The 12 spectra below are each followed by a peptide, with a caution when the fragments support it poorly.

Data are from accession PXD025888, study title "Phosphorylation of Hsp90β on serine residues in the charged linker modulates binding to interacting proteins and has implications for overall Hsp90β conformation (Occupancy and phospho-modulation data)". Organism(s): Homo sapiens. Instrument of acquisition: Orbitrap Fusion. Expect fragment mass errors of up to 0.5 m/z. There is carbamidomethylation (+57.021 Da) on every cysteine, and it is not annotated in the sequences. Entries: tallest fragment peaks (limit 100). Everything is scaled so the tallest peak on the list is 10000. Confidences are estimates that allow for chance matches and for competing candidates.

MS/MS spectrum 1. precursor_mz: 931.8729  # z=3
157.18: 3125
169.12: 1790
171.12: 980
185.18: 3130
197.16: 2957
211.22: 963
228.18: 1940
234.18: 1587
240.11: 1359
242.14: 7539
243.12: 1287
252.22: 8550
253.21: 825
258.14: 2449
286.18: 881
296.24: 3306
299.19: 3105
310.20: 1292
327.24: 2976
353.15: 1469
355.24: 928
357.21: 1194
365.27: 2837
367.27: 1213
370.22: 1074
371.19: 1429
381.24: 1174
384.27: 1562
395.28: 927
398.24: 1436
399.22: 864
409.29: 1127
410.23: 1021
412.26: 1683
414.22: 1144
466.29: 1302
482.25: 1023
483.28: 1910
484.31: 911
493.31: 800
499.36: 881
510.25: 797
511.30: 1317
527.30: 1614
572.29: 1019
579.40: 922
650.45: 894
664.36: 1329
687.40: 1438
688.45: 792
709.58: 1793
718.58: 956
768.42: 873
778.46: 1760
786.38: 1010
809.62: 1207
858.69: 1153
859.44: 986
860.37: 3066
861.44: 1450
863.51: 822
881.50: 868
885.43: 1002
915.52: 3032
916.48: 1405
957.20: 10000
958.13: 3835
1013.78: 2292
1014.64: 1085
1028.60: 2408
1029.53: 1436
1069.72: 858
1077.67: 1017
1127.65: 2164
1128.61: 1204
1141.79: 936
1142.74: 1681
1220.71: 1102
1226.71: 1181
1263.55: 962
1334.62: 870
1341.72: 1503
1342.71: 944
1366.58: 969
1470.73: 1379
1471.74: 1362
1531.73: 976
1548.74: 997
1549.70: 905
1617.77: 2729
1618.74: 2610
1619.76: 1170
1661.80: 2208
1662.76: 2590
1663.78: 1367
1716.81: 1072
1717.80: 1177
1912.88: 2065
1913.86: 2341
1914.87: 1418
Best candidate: ALGLGVEQLPVVFEDVVLHQATILPK[+8.0142] [99%]
Mods: a heavy SILAC label on K26 | Precursor error: +1.3 ppm | Order not shown by the fragments: A1-L2, E7-Q8, P10-V11, T22-I23, P25-K26
Annotation: 157.18 is a2; 185.18 is b2; 234.18 is y2-H2O; 242.14 is b3; 252.22 is y2; 327.24 is a4; 355.24 is b4; 365.27 is y3; 384.27 is a5; 412.26 is b5; 483.28 is a6; 493.31 is b6-H2O; 511.30 is b6; 579.40 is y5; 650.45 is y6; 768.42 is b8; 778.46 is y7; 809.62 is y14++; 859.44 is y15++; 863.51 is b9-H2O; 881.50 is b9; 915.52 is y8; 916.48 is y8 M+1; 957.20 is y17++; 1013.78 is y18++; 1028.60 is y9; 1029.53 is y9 M+1; 1077.67 is b11 or y19++; 1127.65 is y10; 1128.61 is y10 M+1; 1226.71 is y11; 1341.72 is y12; 1342.71 is y12 M+1; 1470.73 is y13; 1471.74 is y13 M+1; 1617.77 is y14; 1618.74 is y14 M+1; 1716.81 is y15; 1717.80 is y15 M+1

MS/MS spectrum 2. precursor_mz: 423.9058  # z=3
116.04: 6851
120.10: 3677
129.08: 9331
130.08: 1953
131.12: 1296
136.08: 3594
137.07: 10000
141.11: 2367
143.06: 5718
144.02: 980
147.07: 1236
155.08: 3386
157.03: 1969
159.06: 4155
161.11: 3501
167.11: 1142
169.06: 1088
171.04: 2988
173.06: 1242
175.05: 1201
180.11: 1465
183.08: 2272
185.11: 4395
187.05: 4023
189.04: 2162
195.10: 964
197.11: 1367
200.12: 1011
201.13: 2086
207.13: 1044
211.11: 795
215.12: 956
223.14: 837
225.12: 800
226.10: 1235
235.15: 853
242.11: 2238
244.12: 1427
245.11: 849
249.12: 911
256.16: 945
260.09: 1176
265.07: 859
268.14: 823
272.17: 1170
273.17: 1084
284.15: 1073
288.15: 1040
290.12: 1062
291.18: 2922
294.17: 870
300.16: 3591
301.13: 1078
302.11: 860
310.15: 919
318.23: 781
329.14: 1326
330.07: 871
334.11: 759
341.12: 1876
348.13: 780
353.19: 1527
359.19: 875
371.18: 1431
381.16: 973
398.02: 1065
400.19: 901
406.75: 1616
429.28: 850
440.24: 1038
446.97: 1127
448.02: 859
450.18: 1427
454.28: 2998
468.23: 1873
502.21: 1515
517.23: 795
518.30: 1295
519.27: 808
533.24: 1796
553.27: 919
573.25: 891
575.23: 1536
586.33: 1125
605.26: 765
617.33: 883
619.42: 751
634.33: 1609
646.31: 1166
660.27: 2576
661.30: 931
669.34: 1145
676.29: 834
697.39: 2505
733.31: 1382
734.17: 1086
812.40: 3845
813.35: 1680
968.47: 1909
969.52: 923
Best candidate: STIGVDGSVYK[+8.0142]K[+8.0142] [99%]
Mods: a heavy SILAC label on K11 and a heavy SILAC label on K12 | Precursor error: +0.7 ppm | Order not shown by the fragments: S1-T2, G7-S8
Annotation: 136.08 is immonium Y; 137.07 is y1-H2O; 155.08 is y1; 161.11 is a2; 171.04 is b2-H2O; 189.04 is b2; 284.15 is b3-H2O; 291.18 is y2; 341.12 is b4-H2O; 359.19 is b4; 406.75 is y7++; 440.24 is b5-H2O; 454.28 is y3; 553.27 is y4; 573.25 is b6; 697.39 is y6; 812.40 is y7; 813.35 is y7 M+1; 968.47 is y9; 969.52 is y9 M+1

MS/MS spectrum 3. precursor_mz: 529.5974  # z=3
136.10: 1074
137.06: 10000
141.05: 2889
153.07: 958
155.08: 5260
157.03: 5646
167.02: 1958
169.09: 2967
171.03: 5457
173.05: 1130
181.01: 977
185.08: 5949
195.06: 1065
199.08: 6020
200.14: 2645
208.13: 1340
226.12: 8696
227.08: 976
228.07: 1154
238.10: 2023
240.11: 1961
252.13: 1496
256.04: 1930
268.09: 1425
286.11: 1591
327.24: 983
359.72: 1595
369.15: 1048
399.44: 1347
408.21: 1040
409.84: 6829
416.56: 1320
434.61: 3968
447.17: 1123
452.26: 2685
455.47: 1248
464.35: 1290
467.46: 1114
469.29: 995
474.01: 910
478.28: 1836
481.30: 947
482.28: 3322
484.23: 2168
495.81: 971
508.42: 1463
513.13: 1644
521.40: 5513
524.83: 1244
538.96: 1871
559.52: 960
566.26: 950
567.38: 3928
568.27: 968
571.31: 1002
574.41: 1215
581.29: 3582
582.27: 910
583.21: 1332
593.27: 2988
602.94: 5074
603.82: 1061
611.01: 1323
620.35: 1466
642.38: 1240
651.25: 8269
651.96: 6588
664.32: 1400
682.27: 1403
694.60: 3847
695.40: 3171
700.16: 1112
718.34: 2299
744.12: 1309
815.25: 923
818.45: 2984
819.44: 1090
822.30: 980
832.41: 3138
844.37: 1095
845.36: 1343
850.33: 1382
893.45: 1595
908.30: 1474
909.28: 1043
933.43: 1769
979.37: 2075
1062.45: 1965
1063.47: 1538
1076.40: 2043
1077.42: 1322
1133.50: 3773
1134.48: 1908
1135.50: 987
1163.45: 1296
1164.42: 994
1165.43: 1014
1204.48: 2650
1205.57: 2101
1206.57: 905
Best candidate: TPSPAAEDAR[+10.0083]EPEAK[+8.0142] [99%]
Mods: a heavy SILAC label on R10 and a heavy SILAC label on K15 | Precursor error: +0.1 ppm | Order not shown by the fragments: T1-P2, A9-R10, P12-E13
Annotation: 137.06 is y1-H2O; 155.08 is y1; 171.03 is a2; 199.08 is b2; 208.13 is y2-H2O; 226.12 is y2; 268.09 is b3-H2O; 286.11 is b3; 409.84 is y7++; 434.61 is y12+++; 452.26 is y4; 467.46 is y8++; 567.38 is y10++; 581.29 is y5; 582.27 is y5 M+1; 602.94 is y11++; 651.25 is y12++; 694.60 is y13++; 818.45 is y7; 819.44 is y7 M+1; 822.30 is b9-H2O; 933.43 is y8; 1062.45 is y9; 1063.47 is y9 M+1; 1133.50 is y10; 1134.48 is y10 M+1; 1204.48 is y11; 1205.57 is y11 M+1

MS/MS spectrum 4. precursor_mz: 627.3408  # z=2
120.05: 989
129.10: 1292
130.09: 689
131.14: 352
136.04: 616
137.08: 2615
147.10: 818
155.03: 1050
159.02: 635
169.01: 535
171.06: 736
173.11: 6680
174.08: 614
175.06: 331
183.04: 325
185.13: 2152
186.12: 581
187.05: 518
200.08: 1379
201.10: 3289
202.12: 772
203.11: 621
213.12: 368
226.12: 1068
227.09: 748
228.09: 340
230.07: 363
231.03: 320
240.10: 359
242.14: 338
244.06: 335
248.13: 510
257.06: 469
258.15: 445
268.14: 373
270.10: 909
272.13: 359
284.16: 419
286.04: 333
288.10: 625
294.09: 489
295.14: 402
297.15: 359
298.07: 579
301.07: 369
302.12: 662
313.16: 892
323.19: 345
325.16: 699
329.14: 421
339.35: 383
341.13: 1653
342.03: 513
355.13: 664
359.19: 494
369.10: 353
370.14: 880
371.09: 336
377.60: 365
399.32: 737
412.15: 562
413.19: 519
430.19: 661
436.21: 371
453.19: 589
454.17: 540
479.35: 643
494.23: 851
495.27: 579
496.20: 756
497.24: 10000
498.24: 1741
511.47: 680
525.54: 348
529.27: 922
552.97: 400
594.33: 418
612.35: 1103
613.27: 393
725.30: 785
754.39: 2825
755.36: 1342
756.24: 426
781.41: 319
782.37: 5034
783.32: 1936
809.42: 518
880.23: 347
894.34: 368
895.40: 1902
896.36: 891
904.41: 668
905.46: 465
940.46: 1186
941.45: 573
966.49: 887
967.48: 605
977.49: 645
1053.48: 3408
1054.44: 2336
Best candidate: TVSALGLDPSGAR[+10.0083] [99%]
Mods: a heavy SILAC label on R13 | Precursor error: +1.6 ppm | Order not shown by the fragments: T1-V2, P9-S10, G11-A12
Annotation: 173.11 is a2; 183.04 is b2-H2O; 185.13 is y1; 201.10 is b2; 270.10 is b3-H2O; 288.10 is b3; 313.16 is y3; 341.13 is b4-H2O; 359.19 is b4; 497.24 is y5; 498.24 is y5 M+1; 529.27 is b6; 594.33 is y6-H2O; 612.35 is y6; 613.27 is y6 M+1; 725.30 is y7; 782.37 is y8; 783.32 is y8 M+1; 895.40 is y9; 896.36 is y9 M+1; 966.49 is y10; 967.48 is y10 M+1; 1053.48 is y11; 1054.44 is y11 M+1

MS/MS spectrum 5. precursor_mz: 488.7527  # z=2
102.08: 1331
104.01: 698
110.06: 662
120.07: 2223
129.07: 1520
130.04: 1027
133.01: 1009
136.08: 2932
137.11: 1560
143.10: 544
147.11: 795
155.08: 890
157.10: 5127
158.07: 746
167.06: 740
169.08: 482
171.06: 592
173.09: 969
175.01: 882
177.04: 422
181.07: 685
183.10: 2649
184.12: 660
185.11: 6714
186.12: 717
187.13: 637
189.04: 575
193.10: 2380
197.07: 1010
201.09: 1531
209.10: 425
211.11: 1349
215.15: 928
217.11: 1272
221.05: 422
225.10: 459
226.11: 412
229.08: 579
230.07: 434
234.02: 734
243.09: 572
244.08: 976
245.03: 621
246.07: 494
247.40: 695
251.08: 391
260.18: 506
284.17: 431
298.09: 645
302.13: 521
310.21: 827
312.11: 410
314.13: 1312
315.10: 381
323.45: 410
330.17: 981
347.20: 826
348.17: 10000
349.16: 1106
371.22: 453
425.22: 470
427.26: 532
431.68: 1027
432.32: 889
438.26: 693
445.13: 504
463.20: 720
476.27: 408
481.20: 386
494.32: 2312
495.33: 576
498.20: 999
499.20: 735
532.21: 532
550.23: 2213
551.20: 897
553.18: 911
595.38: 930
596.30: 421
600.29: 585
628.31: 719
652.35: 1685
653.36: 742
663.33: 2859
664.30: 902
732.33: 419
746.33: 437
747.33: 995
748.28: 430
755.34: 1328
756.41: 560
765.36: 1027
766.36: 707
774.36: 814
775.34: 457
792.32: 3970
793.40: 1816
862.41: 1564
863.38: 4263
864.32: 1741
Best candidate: LAELSDYR[+10.0083] [99%]
Mods: a heavy SILAC label on R8 | Precursor error: +0.8 ppm | Order not shown by the fragments: Y7-R8
Annotation: 136.08 is immonium Y; 157.10 is a2; 185.11 is y1 or b2; 314.13 is b3; 330.17 is y2-H2O; 348.17 is y2; 427.26 is b4; 432.32 is y7++; 463.20 is y3; 532.21 is y4-H2O; 550.23 is y4; 551.20 is y4 M+1; 663.33 is y5; 664.30 is y5 M+1; 774.36 is b7-H2O or y6-H2O; 792.32 is y6; 793.40 is y6 M+1; 863.38 is y7; 864.32 is y7 M+1

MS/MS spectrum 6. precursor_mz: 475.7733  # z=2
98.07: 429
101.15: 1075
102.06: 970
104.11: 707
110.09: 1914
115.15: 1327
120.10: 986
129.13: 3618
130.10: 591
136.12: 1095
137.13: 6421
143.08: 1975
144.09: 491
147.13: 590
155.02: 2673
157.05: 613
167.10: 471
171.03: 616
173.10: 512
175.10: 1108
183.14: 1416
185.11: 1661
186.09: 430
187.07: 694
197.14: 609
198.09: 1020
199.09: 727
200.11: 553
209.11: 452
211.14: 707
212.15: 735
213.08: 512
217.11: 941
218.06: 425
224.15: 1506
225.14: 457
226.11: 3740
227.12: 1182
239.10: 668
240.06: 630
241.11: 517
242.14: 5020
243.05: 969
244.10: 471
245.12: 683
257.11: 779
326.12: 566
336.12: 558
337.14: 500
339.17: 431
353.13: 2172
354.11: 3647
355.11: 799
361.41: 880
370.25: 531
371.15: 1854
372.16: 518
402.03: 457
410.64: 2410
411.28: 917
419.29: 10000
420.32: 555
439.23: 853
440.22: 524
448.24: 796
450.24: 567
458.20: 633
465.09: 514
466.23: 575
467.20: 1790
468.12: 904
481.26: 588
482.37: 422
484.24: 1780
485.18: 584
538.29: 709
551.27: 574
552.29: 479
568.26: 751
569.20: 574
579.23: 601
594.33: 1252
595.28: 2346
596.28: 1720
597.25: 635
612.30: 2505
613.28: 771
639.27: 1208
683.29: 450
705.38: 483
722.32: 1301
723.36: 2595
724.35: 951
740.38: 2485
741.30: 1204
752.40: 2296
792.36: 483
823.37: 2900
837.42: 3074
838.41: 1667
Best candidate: IPQQLESK[+8.0142] [99%]
Mods: a heavy SILAC label on K8 | Precursor error: -0.4 ppm | Order not shown by the fragments: none
Annotation: 137.13 is y1-H2O; 155.02 is y1; 183.14 is a2; 211.14 is b2; 224.15 is y2-H2O; 242.14 is y2; 339.17 is b3; 353.13 is y3-H2O; 354.11 is y3-NH3; 355.11 is y3-NH3 M+1; 371.15 is y3; 372.16 is y3 M+1; 419.29 is y7++; 439.23 is a4; 450.24 is b4-NH3; 466.23 is y4-H2O; 484.24 is y4; 485.18 is y4 M+1; 594.33 is y5-H2O; 595.28 is y5-NH3; 612.30 is y5; 613.28 is y5 M+1; 722.32 is y6-H2O; 723.36 is y6-NH3; 724.35 is y6-NH3 M+1; 740.38 is y6; 741.30 is y6 M+1; 837.42 is y7; 838.41 is y7 M+1

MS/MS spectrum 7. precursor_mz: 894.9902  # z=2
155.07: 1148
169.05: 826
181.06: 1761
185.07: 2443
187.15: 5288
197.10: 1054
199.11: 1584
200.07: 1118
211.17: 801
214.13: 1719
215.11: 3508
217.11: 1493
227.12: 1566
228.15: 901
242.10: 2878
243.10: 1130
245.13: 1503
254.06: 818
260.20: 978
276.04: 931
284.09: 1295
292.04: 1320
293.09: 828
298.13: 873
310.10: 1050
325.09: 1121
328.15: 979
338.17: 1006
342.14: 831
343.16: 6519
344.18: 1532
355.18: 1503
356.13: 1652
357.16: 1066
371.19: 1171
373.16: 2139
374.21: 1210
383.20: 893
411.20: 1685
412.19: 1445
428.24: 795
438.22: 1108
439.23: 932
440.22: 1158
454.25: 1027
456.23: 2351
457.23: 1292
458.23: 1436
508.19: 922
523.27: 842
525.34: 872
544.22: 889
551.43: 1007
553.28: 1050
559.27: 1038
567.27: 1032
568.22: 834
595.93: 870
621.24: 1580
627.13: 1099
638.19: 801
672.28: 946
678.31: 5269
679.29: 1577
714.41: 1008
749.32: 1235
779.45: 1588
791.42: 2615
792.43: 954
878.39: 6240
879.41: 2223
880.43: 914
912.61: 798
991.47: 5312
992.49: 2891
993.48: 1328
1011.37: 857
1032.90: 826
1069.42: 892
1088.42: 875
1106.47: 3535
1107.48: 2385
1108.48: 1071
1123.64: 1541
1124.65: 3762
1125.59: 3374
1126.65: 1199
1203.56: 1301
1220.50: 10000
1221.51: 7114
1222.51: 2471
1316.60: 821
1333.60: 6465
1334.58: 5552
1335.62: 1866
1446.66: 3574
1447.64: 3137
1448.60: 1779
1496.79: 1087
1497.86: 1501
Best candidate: TLQLLNDLSIGYSSVR[+10.0083] [99%]
Mods: a heavy SILAC label on R16 | Precursor error: +0.1 ppm | Order not shown by the fragments: T1-L2
Annotation: 185.07 is y1; 187.15 is a2; 197.10 is b2-H2O; 215.11 is b2; 284.09 is y2; 325.09 is b3-H2O; 343.16 is b3; 371.19 is y3; 428.24 is a4; 438.22 is b4-H2O; 440.22 is y4-H2O or y8++; 456.23 is b4; 458.23 is y4; 621.24 is y5; 678.31 is y6; 679.29 is y6 M+1; 791.42 is y7; 792.43 is y7 M+1; 878.39 is y8; 879.41 is y8 M+1; 991.47 is y9; 992.49 is y9 M+1; 1106.47 is y10; 1107.48 is y10 M+1; 1203.56 is y11-NH3; 1220.50 is y11; 1221.51 is y11 M+1; 1316.60 is y12-NH3; 1333.60 is y12; 1334.58 is y12 M+1; 1446.66 is y13; 1447.64 is y13 M+1

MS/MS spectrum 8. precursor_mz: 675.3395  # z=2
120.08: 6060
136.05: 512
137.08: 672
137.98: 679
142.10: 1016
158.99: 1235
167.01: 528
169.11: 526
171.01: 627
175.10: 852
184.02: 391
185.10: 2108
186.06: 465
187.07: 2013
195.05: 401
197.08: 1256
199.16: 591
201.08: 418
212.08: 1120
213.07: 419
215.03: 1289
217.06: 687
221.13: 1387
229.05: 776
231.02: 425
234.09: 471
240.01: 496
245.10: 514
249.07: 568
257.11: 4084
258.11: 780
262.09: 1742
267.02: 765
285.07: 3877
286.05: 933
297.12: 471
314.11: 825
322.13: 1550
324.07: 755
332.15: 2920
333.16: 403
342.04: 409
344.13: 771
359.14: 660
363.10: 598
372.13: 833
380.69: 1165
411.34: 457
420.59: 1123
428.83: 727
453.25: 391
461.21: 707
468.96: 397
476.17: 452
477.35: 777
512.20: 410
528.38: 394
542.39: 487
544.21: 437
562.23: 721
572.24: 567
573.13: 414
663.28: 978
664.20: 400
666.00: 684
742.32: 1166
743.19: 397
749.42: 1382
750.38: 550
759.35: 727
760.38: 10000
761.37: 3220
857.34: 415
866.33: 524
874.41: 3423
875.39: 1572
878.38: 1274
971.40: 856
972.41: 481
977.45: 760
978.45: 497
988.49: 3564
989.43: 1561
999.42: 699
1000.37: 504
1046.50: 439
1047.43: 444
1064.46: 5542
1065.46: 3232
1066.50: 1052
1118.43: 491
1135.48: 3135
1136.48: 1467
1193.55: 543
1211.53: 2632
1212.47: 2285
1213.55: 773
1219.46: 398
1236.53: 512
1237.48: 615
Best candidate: LTFNNPTTEFR[+10.0083] [99%]
Mods: a heavy SILAC label on R11 | Precursor error: -0.5 ppm | Order not shown by the fragments: none
Annotation: 120.08 is immonium F; 185.10 is y1; 187.07 is a2; 197.08 is b2-H2O; 215.03 is b2; 314.11 is y2-H2O; 332.15 is y2; 344.13 is b3-H2O; 380.69 is y6++; 461.21 is y3; 476.17 is b4; 544.21 is y4-H2O; 562.23 is y4; 572.24 is b5-H2O; 663.28 is y5; 664.20 is y5 M+1; 742.32 is y6-H2O; 743.19 is y6-H2O M+1; 760.38 is y6; 761.37 is y6 M+1; 857.34 is y7-NH3; 874.41 is y7; 875.39 is y7 M+1; 971.40 is y8-NH3; 972.41 is y8-NH3 M+1; 988.49 is y8; 989.43 is y8 M+1; 1135.48 is y9; 1136.48 is y9 M+1; 1236.53 is y10

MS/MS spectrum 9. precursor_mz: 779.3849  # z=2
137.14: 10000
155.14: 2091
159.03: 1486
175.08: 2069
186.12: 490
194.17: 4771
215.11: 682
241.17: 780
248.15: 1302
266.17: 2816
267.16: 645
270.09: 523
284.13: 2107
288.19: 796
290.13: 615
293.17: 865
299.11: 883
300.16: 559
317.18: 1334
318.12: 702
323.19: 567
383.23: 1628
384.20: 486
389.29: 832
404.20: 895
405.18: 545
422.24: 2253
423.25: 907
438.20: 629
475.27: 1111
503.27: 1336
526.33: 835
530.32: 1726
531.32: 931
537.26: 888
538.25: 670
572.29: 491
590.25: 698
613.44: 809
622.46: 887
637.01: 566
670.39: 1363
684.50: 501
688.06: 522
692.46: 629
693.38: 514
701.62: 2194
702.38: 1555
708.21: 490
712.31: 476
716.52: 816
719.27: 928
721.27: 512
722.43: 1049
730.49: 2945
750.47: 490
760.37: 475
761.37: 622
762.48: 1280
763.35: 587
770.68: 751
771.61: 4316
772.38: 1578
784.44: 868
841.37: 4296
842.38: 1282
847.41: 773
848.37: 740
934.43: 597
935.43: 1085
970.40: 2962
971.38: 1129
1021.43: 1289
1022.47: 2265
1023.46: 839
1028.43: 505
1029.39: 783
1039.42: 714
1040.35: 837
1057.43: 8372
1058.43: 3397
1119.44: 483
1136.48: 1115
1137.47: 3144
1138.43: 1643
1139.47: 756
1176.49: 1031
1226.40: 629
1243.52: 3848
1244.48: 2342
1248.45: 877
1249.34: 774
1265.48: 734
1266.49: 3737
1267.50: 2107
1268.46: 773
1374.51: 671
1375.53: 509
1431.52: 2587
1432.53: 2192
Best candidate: VGK[+8.0142]EDSSSTEFVEK[+8.0142] [99%]
Mods: a heavy SILAC label on K3 and a heavy SILAC label on K14 | Precursor error: +0.7 ppm | Order not shown by the fragments: V1-G2, T9-E10
Annotation: 137.14 is y1-H2O; 155.14 is y1; 266.17 is y2-H2O; 284.13 is y2; 293.17 is b3; 383.23 is y3; 384.20 is y3 M+1; 404.20 is b4-H2O; 422.24 is b4; 530.32 is y4; 537.26 is b5; 701.62 is y12++; 760.37 is y6; 847.41 is y7; 934.43 is y8; 1021.43 is y9; 1028.43 is b10; 1119.44 is y10-NH3; 1136.48 is y10; 1265.48 is y11

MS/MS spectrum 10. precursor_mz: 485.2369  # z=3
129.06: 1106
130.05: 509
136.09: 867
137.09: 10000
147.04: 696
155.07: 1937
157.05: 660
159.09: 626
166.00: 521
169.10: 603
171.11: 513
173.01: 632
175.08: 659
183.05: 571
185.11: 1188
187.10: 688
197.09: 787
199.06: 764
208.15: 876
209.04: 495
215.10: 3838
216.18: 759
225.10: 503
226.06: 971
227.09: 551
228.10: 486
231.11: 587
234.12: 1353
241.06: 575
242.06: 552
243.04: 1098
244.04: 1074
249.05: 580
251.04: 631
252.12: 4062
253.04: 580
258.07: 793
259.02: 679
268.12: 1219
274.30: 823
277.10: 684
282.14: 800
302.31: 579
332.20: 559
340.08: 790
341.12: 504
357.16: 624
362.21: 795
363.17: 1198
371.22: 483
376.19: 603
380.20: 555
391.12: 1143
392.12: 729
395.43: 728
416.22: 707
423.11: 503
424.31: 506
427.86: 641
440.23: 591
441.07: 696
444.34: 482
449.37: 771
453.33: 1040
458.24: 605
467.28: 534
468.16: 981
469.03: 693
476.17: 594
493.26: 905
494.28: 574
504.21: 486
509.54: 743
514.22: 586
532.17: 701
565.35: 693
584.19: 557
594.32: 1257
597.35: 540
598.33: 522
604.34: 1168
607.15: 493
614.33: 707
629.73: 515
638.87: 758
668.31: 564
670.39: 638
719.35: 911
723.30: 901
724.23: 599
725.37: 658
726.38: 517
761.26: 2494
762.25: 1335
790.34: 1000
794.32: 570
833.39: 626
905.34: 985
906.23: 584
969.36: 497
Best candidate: none found

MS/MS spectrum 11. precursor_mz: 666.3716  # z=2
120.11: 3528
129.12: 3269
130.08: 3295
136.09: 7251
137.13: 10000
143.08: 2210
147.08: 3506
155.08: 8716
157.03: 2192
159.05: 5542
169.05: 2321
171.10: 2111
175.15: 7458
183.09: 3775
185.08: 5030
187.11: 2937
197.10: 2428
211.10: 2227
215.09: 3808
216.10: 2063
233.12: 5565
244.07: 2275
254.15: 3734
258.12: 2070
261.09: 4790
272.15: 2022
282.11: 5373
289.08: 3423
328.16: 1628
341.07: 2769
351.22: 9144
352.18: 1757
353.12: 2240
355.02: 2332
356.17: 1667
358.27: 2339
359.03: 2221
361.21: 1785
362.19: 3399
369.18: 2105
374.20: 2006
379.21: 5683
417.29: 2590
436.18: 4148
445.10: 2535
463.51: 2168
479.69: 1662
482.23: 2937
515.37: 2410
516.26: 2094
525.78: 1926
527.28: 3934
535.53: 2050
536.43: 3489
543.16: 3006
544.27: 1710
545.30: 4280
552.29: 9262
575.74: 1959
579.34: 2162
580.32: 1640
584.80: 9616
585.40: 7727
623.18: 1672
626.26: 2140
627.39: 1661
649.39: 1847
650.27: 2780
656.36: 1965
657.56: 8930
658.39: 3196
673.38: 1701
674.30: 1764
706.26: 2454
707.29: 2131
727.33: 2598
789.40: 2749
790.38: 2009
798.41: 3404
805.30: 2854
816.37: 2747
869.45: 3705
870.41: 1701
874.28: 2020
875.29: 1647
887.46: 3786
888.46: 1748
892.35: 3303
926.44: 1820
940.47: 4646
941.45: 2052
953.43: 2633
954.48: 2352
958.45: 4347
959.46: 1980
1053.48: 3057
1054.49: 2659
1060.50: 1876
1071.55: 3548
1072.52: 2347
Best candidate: YPLAAAAER[+10.0083]PPR[+10.0083] [99%]
Mods: a heavy SILAC label on R9 and a heavy SILAC label on R12 | Precursor error: +1.9 ppm | Order not shown by the fragments: none
Annotation: 185.08 is y1; 233.12 is a2; 261.09 is b2; 282.11 is y2; 361.21 is y3-H2O; 374.20 is b3; 379.21 is y3; 417.29 is a4; 445.10 is b4; 479.69 is y9++; 516.26 is b5; 527.28 is y4-H2O; 536.43 is y10++; 545.30 is y4; 584.80 is y11++; 656.36 is y5-H2O; 657.56 is precursor-H2O++; 674.30 is y5; 727.33 is y6-H2O; 816.37 is y7; 887.46 is y8; 888.46 is y8 M+1; 953.43 is b9; 958.45 is y9; 959.46 is y9 M+1; 1071.55 is y10; 1072.52 is y10 M+1

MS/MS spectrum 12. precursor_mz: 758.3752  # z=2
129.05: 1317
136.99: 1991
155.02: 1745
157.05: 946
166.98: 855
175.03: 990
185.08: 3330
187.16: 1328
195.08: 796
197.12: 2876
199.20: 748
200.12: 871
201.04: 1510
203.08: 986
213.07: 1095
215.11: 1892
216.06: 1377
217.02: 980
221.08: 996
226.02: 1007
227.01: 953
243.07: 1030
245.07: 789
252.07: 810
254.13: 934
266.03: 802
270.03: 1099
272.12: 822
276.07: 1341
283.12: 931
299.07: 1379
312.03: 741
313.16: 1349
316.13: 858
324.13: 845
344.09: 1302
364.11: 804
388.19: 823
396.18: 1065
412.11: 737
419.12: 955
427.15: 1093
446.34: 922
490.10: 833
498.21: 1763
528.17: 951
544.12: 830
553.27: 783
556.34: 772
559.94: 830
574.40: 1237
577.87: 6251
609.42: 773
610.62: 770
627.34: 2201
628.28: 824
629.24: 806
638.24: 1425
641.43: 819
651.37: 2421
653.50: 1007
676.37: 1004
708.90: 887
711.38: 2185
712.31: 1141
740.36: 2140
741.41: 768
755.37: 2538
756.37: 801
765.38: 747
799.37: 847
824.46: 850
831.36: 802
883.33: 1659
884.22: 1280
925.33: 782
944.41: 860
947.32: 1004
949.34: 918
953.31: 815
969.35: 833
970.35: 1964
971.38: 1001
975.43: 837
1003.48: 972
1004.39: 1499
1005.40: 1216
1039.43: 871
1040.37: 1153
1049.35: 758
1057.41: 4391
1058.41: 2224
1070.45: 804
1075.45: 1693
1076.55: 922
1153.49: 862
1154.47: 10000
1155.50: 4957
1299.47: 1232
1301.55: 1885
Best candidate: ITFPSSQQEAQNR[+10.0083] [99%]
Mods: a heavy SILAC label on R13 | Precursor error: +0.4 ppm | Order not shown by the fragments: I1-T2
Annotation: 185.08 is y1; 187.16 is a2; 197.12 is b2-H2O; 215.11 is b2; 299.07 is y2; 344.09 is b3-H2O; 427.15 is y3; 498.21 is y4; 528.17 is b5-H2O; 577.87 is y10++; 627.34 is y5; 628.28 is y5 M+1; 651.37 is y11++; 755.37 is y6; 756.37 is y6 M+1; 883.33 is y7; 970.35 is y8; 971.38 is y8 M+1; 1039.43 is y9-H2O; 1040.37 is y9-NH3; 1057.41 is y9; 1058.41 is y9 M+1; 1154.47 is y10; 1155.50 is y10 M+1; 1301.55 is y11